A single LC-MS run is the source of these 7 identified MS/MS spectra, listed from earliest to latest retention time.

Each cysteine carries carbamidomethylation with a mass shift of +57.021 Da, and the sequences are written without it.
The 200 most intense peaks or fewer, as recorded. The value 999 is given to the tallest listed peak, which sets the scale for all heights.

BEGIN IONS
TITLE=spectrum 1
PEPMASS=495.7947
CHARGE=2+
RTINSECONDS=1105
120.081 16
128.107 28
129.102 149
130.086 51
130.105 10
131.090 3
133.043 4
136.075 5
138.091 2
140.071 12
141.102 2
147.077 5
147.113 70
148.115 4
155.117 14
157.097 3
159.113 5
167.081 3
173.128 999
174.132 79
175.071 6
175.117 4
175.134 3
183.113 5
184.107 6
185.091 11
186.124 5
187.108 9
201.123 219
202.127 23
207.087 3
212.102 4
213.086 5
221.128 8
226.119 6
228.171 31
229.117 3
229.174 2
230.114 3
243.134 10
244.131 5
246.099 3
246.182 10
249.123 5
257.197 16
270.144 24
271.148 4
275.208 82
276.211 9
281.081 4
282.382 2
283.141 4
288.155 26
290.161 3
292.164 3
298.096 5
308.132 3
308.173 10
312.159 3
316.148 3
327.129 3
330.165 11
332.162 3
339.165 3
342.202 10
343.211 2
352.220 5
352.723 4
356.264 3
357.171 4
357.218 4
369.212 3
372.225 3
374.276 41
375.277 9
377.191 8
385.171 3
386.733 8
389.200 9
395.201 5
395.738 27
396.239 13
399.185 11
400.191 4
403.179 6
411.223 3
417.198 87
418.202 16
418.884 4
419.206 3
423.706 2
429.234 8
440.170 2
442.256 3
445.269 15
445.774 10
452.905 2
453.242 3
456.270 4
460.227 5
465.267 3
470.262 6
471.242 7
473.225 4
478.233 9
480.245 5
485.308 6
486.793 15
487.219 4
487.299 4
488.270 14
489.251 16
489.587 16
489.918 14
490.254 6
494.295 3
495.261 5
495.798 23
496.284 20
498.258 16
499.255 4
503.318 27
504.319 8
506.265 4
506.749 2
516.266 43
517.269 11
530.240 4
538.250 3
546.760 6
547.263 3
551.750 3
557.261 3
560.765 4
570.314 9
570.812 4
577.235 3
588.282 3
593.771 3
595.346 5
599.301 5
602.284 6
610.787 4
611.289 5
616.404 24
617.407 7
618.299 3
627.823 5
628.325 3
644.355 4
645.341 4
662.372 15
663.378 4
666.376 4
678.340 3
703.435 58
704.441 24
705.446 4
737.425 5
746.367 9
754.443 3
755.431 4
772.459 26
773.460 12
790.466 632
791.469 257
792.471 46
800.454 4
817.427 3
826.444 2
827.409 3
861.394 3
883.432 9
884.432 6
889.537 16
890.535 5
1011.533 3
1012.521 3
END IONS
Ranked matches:
- TVSSLEVKK, confident, 99%
Modifications: none
Chemical formula: C43H79N11O15
Residues the ladder does not order: none
Labelled peaks:
mz,ion
173.128,a2
790.466,y7
791.469,y7 13C
201.123,b2
129.102,y1-H2O
417.198,int(SSLE)
275.208,y2
174.132,a2 13C
147.113,y1
703.435,y6
130.086,y1-NH3
792.471,y7 13C2
374.276,y3
228.171,int(VK)
395.738,y7 2+
503.318,y4
772.459,y7-H2O
288.155,b3
616.404,y5
270.144,b3-H2O
704.441,y6 13C
495.798,precursor 2+
202.127,b2 13C
889.537,y8
418.202,int(SSLE) 13C
257.197,y2-H2O
445.269,y8 2+
486.793,precursor-H2O 2+
488.270,b5
396.239,y7 2+ 13C
773.460,y7-H2O 13C
330.165,int(SLE)
243.134,int(LE)
130.105,y1-H2O 13C
445.774,y8 2+ 13C
342.202,int(LEV)
276.211,y2 13C
375.277,y3 13C
187.108,int(VS)
429.234,int(SLEV)
386.733,y7-H2O 2+
504.319,y4 13C
617.407,y5 13C
485.308,y4-H2O
175.071,int(SS)
470.262,b5-H2O
599.301,b6-H2O
890.535,y8 13C
352.220,y6 2+
147.077,int(SS-CO)
159.113,int(VS-CO)
183.113,b2-H2O
271.148,b3-H2O 13C
148.115,y1 13C
705.446,y6 13C2
352.723,y6 2+ 13C
487.299,precursor-H2O 2+ 13C
175.134,a2 13C2
419.206,int(SSLE) 13C2
131.090,y1-NH3 13C
229.117,int(EV)
356.264,y3-H2O
229.174,int(VK) 13C
Probably co-isolated: QTDKKGCATFTVK (3+, m/z 495.26): b2 230.114, y2 246.182, y4 494.295, y5 595.346, y8 883.432, y9 1011.533

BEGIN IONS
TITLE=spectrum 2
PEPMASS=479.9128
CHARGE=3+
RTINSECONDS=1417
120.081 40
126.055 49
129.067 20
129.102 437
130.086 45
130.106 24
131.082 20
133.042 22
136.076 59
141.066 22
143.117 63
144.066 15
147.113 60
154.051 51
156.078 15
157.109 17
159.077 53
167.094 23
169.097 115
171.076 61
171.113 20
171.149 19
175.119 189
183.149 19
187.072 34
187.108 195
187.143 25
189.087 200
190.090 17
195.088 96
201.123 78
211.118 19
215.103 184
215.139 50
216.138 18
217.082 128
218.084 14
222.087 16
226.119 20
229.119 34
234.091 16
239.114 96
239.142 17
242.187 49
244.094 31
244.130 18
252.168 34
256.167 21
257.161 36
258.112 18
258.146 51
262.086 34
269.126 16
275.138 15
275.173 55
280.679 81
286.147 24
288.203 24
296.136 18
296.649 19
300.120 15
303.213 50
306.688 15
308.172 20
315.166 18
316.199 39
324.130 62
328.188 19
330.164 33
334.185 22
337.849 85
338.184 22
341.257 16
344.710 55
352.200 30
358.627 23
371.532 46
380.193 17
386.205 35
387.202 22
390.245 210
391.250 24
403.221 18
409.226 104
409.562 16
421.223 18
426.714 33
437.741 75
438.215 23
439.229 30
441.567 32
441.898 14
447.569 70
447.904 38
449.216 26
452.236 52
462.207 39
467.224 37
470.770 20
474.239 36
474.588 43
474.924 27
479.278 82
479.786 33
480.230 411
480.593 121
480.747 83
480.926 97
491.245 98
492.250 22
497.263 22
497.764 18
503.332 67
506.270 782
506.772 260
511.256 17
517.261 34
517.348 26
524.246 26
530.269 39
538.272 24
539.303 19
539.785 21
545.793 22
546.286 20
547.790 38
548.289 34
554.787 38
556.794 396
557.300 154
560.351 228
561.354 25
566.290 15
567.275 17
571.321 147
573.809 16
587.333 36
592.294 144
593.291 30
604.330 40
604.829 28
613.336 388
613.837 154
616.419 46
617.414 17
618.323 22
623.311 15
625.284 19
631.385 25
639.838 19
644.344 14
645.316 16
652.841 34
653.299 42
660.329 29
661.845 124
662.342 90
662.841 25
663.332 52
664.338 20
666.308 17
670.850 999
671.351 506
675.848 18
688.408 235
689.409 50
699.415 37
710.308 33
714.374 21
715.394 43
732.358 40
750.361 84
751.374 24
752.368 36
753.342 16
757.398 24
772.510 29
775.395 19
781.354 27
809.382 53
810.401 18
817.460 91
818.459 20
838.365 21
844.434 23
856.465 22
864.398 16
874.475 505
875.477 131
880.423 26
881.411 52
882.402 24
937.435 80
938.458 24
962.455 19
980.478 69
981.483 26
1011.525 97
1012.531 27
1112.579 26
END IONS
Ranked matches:
- SEIKVMSATSEQK, fairly confident, 90%
Modifications: none
Chemical formula: C59H104N16O23S
Taxon: Dicentrarchus labrax
Residues the ladder does not order: S10-E11
Labelled peaks:
mz,ion
129.102,y1-H2O
189.087,a2
592.294,y5
217.082,b2
491.245,y4
750.361,y7
980.478,y9
147.113,y1
275.173,y2
663.332,y6
881.411,y8
258.146,y2-NH3
130.086,y1-NH3
732.358,y7-H2O
554.787,y10 2+
474.239,b9 2+
257.161,y2-H2O
386.205,y3-H2O
330.164,b3
981.483,y9 13C
757.398,b7-H2O
130.106,y1-H2O 13C
492.250,y4 13C
664.338,y6 13C
775.395,b7
962.455,y9-H2O
296.649,y5 2+
675.848,y12 2+
190.090,a2 13C
645.316,y6-H2O
218.084,b2 13C
Probably co-isolated: VDLTHGEGAGLSKR (3+, m/z 480.59): y1 175.119, b2 215.103, y2 303.213, b3 328.188, y3 390.245, y4 503.332, y5 560.351, b5 566.290, b6 623.311, y6 631.385, y7 688.408, b8 809.382, y9 874.475, b10 937.435, y11 1112.579

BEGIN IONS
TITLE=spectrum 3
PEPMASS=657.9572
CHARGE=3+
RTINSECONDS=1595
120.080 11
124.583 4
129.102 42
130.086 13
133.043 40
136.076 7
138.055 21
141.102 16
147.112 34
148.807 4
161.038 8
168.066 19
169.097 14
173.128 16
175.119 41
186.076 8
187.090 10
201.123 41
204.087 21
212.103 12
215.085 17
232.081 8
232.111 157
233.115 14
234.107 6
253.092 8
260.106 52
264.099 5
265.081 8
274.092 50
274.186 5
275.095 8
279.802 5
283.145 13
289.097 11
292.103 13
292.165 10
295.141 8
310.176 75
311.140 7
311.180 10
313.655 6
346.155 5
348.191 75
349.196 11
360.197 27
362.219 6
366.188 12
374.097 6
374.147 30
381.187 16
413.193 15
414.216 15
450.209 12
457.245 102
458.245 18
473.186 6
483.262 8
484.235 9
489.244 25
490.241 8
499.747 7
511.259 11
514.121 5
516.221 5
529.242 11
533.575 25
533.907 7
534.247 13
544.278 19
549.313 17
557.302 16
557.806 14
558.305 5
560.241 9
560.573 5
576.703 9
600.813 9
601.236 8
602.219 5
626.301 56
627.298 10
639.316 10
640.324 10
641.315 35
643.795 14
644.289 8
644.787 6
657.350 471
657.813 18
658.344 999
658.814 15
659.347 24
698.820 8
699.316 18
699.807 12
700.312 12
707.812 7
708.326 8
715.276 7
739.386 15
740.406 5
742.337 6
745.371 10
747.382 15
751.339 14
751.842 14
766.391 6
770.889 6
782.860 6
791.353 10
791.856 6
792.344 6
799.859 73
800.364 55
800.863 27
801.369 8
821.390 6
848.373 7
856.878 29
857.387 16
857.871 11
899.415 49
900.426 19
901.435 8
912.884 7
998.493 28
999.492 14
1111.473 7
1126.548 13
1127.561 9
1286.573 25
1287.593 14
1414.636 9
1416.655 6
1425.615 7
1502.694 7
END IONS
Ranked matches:
- CVNPSQCQVCIHEGQR, confident, 99%
Modifications: only the fixed ones
Chemical formula: C77H126N28O27S3
Taxon: Dicentrarchus labrax
Residues the ladder does not order: C1-V2, G14-Q15
Labelled peaks:
mz,ion
232.111,a2
799.859,y13 2+
626.301,y5
800.364,y13 2+ 13C
260.106,b2
899.415,y7
175.119,y1
133.043,a1
374.147,b3
856.878,y14 2+
998.493,y8
800.863,y13 2+ 13C2
360.197,y3
533.575,y13 3+
1286.573,y10
489.244,y4
900.426,y7 13C
699.316,y11-NH3 2+
857.387,y14 2+ 13C
739.386,y6
751.842,y12 2+ 13C
751.339,y12 2+
233.115,a2 13C
643.795,y10 2+
999.492,y8 13C
1126.548,y9
212.103,int(NP)
700.312,int(PSQCQV)
450.209,y7 2+
289.097,int(QC)
791.353,y13-NH3 2+
1414.636,y11
1127.561,y9 13C
901.435,y7 13C2
801.369,y13 2+ 13C3
601.236,int(PSQCQ)
698.820,y11-H2O 2+
848.373,y14-NH3 2+
533.907,y13 3+ 13C
707.812,y11 2+
499.747,y8 2+
791.856,y13-NH3 2+ 13C
313.655,y5 2+
742.337,y12-H2O 2+
346.155,a3
516.221,int(QCQV)

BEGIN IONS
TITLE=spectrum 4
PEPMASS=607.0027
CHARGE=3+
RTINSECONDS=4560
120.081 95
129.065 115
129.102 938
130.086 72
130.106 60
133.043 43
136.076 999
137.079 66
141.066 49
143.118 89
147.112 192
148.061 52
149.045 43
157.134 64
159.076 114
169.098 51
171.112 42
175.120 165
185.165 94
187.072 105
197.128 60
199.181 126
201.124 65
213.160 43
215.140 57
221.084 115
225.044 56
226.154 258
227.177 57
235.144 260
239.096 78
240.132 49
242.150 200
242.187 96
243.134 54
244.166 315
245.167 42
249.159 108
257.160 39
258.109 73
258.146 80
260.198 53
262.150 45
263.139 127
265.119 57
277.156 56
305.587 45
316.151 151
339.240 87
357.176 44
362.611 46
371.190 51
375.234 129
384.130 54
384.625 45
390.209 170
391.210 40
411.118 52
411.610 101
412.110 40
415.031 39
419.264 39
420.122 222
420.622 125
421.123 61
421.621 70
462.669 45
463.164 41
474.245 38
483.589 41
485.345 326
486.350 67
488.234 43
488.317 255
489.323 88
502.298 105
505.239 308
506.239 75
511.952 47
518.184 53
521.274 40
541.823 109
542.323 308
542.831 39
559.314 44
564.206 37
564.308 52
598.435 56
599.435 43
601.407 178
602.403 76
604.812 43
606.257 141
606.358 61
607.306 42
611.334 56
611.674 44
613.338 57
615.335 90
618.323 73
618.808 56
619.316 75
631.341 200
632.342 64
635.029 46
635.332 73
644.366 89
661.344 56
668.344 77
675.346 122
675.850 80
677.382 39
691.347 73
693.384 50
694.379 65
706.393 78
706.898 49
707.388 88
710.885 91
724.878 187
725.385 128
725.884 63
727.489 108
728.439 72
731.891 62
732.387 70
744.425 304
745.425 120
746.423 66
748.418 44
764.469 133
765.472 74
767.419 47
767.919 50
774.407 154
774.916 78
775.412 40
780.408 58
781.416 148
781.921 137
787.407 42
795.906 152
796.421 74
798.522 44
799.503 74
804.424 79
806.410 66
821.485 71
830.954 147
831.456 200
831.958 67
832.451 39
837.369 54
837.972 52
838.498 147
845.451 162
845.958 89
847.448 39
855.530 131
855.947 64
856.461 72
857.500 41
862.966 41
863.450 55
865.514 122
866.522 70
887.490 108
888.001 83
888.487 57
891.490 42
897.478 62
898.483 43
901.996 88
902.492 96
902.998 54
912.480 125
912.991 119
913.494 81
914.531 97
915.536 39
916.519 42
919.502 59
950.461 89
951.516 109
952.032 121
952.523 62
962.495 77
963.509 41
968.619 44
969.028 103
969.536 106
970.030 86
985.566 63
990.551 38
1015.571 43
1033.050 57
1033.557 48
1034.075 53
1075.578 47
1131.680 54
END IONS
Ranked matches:
- IKNYDGLTGILENLQK, confident, 99%
Modifications: none
Chemical formula: C81H135N21O26
Taxon: Dicentrarchus labrax
Residues the ladder does not order: I1-K2, Y4-G6, N13-Q15
Labelled peaks:
mz,ion
136.076,imm. Y
129.102,y1-H2O
744.425,y6
631.341,y5
147.112,y1
745.425,y6 13C
502.298,y4
914.531,y8
242.187,b2
258.146,y2-NH3
804.424,b7
962.495,b9
691.347,b6
130.086,y1-NH3
732.387,y13 2+
746.423,y6 13C2
137.079,imm. Y 13C
632.342,y5 13C
130.106,y1-H2O 13C
780.408,y14-H2O 2+
1075.578,b10
1015.571,y9
915.536,y8 13C
257.160,y2-H2O

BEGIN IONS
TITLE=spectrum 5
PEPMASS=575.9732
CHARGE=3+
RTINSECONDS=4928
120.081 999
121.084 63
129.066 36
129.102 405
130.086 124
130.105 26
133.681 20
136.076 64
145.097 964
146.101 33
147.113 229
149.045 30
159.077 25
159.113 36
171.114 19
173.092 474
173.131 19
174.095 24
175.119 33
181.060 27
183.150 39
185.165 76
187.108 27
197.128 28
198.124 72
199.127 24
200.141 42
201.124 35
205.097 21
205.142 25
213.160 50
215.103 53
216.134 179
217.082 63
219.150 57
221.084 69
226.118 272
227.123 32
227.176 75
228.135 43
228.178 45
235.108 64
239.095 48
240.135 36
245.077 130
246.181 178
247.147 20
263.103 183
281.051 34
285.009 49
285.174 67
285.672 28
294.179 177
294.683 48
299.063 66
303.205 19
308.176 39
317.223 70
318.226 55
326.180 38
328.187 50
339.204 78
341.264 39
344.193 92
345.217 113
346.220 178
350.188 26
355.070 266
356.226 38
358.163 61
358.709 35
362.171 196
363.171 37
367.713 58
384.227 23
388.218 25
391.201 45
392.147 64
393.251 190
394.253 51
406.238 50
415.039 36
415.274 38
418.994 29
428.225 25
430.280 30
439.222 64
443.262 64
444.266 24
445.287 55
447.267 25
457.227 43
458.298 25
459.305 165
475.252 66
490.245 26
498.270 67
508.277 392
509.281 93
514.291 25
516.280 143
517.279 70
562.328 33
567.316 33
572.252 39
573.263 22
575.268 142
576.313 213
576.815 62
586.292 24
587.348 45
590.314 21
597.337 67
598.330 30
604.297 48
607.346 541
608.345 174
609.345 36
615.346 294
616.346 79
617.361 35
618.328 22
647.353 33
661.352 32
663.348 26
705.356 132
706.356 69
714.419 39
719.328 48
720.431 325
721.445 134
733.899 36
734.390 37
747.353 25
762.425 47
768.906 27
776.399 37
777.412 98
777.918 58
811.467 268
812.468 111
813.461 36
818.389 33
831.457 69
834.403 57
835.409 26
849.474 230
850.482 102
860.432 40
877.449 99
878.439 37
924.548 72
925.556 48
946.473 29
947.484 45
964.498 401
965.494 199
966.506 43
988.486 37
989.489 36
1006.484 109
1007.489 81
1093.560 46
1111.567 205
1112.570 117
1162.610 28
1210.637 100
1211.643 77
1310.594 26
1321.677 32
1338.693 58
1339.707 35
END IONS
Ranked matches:
- TASKQVFDELVDFVK, confident, 99%
Modifications: none
Chemical formula: C79H124N18O25
Taxon: Dicentrarchus labrax
Residues the ladder does not order: T1-A2
Labelled peaks:
mz,ion
120.081,imm. F
145.097,a2
607.346,y5
173.092,b2
129.102,y1-H2O
964.498,y8
508.277,y4
720.431,y6
615.346,b6
849.474,y7
147.113,y1
1111.567,y9
965.494,y8 13C
362.171,int(VFD)
393.251,y3
263.103,int(FD)
216.134,int(SK)
246.181,y2
608.345,y5 13C
516.280,b5
245.077,int(DE)
130.086,y1-NH3
1112.570,y9 13C
1006.484,b9
850.482,y7 13C
1210.637,y10
877.449,b8
777.412,y13 2+
509.281,y4 13C
344.193,int(SKQ)
1007.489,b9 13C
616.346,b6 13C
1211.643,y10 13C
185.165,int(LV-CO)
198.124,int(SK-H2O)
517.279,b5 13C
831.457,y7-H2O
597.337,b6-H2O
498.270,b5-H2O
475.252,int(LVDF)
392.147,int(FDE)
443.262,int(SKQV)
439.222,b8 2+
235.108,int(FD-CO)
121.084,imm. F 13C
217.082,int(DE-CO)
358.163,int(DEL)
777.918,y13 2+ 13C
1338.693,y11
219.150,int(VF-CO)
215.103,int(VD)
394.253,y3 13C
213.160,int(LV)
328.187,int(LVD)
1093.560,y9-H2O
587.348,a6
457.227,int(DELV)
228.135,int(QV)
966.506,y8 13C2
200.141,int(QV-CO)
308.176,b6 2+
326.180,int(SKQ-H2O)
363.171,int(VFD) 13C
609.345,y5 13C2
733.899,y12 2+
1339.707,y11 13C
146.101,a2 13C
1321.677,y11-NH3
197.128,y3 2+
187.108,int(VD-CO)
768.906,y13-NH3 2+
130.105,y1-H2O 13C
159.077,int(AS)
388.218,b4
174.095,b2 13C
199.127,int(SK-H2O) 13C
444.266,int(SKQV) 13C
590.314,y5-NH3
247.147,int(VF)

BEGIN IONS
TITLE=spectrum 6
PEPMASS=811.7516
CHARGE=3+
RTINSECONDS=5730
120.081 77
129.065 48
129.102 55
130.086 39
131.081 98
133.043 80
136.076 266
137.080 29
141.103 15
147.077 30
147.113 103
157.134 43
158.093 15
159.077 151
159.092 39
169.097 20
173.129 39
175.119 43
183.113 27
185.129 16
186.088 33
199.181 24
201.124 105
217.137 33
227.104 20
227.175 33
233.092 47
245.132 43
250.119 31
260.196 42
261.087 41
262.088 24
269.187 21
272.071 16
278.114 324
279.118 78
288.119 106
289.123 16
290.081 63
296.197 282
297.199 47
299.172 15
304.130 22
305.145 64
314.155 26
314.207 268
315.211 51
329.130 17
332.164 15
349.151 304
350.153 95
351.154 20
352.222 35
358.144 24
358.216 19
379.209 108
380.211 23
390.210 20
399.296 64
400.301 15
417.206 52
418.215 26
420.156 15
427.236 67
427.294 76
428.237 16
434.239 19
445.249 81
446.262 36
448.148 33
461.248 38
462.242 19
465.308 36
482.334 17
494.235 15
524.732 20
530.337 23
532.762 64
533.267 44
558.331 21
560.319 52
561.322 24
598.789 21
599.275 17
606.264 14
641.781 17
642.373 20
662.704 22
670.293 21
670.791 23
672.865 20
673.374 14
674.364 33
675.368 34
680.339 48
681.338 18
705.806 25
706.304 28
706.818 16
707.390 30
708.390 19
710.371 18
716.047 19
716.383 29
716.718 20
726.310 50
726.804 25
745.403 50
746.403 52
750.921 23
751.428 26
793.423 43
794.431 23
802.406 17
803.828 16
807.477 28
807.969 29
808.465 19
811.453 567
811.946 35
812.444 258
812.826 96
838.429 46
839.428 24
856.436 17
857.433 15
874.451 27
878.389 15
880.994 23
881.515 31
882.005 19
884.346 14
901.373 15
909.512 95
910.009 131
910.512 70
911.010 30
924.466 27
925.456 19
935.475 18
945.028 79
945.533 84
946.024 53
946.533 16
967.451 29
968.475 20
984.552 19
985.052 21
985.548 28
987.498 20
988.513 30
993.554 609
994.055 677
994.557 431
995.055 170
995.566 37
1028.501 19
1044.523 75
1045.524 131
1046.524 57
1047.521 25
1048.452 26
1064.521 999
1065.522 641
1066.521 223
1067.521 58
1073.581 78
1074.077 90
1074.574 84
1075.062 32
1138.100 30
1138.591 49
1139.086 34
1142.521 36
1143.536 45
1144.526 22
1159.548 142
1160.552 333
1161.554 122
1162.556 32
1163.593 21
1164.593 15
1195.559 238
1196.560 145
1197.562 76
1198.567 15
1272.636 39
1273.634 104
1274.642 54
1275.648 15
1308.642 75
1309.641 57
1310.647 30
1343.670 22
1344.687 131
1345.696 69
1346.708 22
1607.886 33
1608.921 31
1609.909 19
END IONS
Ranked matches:
- SAECPAGFIRPPLIMLSVDGFR, confident, 99%
Modifications: only the fixed ones
Chemical formula: C109H173N29O30S2
Residues the ladder does not order: S1-A2, F8-I9, P11-I14, S17-V18, G20-F21
Labelled peaks:
mz,ion
994.055,y18 2+ 13C
993.554,y18 2+
994.557,y18 2+ 13C2
995.055,y18 2+ 13C3
159.077,b2
910.009,y16 2+ 13C
379.209,y3
288.119,b3
131.081,a2
909.512,y16 2+
1074.077,y19 2+ 13C
1074.574,y19 2+ 13C2
945.533,y17 2+ 13C
445.249,int(IMLS)
133.043,imm. C(cam)
945.028,y17 2+
1073.581,y19 2+
120.081,imm. F
910.512,y16 2+ 13C2
746.403,b14-H2O 2+
680.339,y6
793.423,y7
175.119,y1
448.148,b4
1138.100,y20 2+
911.010,y16 2+ 13C3
716.383,y19 3+ 13C
985.548,y18-H2O 2+ 13C2
924.466,y8
751.428,y13 2+ 13C
794.431,y7 13C
880.994,y15 2+
750.921,y13 2+
380.211,y3 13C
985.052,y18-H2O 2+ 13C
716.718,y19 3+ 13C2
642.373,int(PAGFIR)
672.865,y12 2+
358.216,int(LIM)
984.552,y18-H2O 2+
716.047,y19 3+
681.338,y6 13C
329.130,int(CPA)
289.123,b3 13C
420.156,a4
494.235,y4
158.093,y1-NH3
332.164,y6-NH3 2+
Probably co-isolated: ISLLMPEMFVAGSAR (2+, m/z 811.43): b2 201.124, b3 314.207, y4 390.210, b4 427.294, y5 461.248, b5 558.331, y6 560.319, y7 707.390, y8 838.429, y10 1064.521, y11 1195.559, y12 1308.642

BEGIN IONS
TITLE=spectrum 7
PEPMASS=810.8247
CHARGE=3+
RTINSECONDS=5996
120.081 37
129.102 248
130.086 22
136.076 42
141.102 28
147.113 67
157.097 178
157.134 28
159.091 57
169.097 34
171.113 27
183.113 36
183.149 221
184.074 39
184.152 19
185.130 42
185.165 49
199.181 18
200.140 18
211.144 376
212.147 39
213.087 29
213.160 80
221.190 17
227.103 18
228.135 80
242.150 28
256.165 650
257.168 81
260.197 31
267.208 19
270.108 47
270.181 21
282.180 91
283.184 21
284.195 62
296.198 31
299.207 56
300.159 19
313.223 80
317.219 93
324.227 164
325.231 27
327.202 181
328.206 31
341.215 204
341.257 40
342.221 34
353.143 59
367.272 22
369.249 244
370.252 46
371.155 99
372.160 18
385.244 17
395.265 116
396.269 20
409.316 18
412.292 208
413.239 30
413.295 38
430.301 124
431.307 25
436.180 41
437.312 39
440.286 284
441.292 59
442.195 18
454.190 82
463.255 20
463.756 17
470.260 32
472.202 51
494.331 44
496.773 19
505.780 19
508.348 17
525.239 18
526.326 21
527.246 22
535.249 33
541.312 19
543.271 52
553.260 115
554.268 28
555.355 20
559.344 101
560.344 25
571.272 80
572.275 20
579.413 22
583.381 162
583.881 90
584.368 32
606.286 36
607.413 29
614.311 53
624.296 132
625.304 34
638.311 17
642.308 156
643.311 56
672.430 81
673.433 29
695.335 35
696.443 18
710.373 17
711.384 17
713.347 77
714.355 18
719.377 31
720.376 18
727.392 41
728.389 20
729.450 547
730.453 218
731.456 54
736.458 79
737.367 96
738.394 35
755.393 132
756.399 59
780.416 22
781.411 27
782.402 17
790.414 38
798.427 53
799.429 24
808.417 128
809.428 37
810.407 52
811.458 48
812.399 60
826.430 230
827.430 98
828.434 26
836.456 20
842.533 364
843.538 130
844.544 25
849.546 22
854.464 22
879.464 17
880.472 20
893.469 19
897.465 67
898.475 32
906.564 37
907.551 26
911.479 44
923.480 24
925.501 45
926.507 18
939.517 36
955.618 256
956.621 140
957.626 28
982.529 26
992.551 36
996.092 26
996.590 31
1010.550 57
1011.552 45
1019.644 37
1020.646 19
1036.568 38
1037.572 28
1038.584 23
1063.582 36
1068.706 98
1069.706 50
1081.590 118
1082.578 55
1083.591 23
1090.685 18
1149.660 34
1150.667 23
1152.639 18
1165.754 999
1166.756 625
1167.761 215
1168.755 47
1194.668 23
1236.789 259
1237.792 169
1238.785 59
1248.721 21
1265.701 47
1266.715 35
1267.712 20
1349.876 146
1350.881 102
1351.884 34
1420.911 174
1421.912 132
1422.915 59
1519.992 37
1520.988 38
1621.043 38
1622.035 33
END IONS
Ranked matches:
- GVVLAPDGTTVALAPLLLGIELGLK, confident, 99%
Modifications: none
Chemical formula: C113H196N26O32
Taxon: Dicentrarchus labrax
Residues the ladder does not order: G1-V2, P6-T10
Labelled peaks:
mz,ion
1165.754,y11
256.165,b3
1166.756,y11 13C
729.450,y7
211.144,int(PL)
842.533,y8
440.286,b5
1236.789,y12
955.618,y9
129.102,a2
369.249,b4
183.149,int(PL-CO)
730.453,y7 13C
1167.761,y11 13C2
412.292,y4-H2O
157.097,b2
1420.911,y14
1237.792,y12 13C
324.227,int(PLL)
583.381,y11 2+
1349.876,y13
956.621,y9 13C
1421.912,y14 13C
843.538,y8 13C
430.301,y4
1081.590,b12
395.265,int(LAPL)
1350.881,y13 13C
559.344,y5
371.155,int(PDGT)
1068.706,y10
317.219,y3
282.180,int(LAP)
583.881,y11 2+ 13C
672.430,y6
257.168,b3 13C
571.272,int(PDGTTV)
213.160,int(VL)
147.113,y1
284.195,int(VLA)
441.292,b5 13C
1422.915,y14 13C2
1238.785,y12 13C2
1010.550,b11
299.207,y3-H2O
731.456,y7 13C2
472.202,int(PDGTT)
1069.706,y10 13C
185.165,int(VL-CO)
1265.701,b14
270.108,int(PDG)
1168.755,y11 13C3
370.252,b4 13C
1011.552,b11 13C
494.331,int(PLLLG)
911.479,b10
185.130,int(LA)
341.257,a4
212.147,int(PL) 13C
437.312,int(PLLL)
1520.988,y15 13C
413.295,y4-H2O 13C
1519.992,y15
1063.582,b12-H2O
1266.715,b14 13C
1351.884,y13 13C2
169.097,int(AP)
260.197,y2
996.590,y20 2+ 13C
413.239,int(LGIE)
673.433,y6 13C
213.087,int(PD)
607.413,int(PLLLGI)
157.134,int(LA-CO)
957.626,y9 13C2
141.102,int(AP-CO)
171.113,int(VA)
325.231,int(PLL) 13C
996.092,y20 2+
844.544,y8 13C2
431.307,y4 13C
560.344,y5 13C
1194.668,b13
130.086,y1-NH3
283.184,int(LAP) 13C
396.269,int(LAPL) 13C
1267.712,b14 13C2
572.275,int(PDGTTV) 13C
184.152,int(PL-CO) 13C
893.469,b10-H2O
372.160,int(PDGT) 13C
385.244,int(TVAL)

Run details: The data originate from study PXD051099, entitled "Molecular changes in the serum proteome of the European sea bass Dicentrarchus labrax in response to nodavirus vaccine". organism=Dicentrarchus labrax. The sample: material: blood serum. Peptides were generated by digestion with trypsin. The data come from Orbitrap Exploris 480.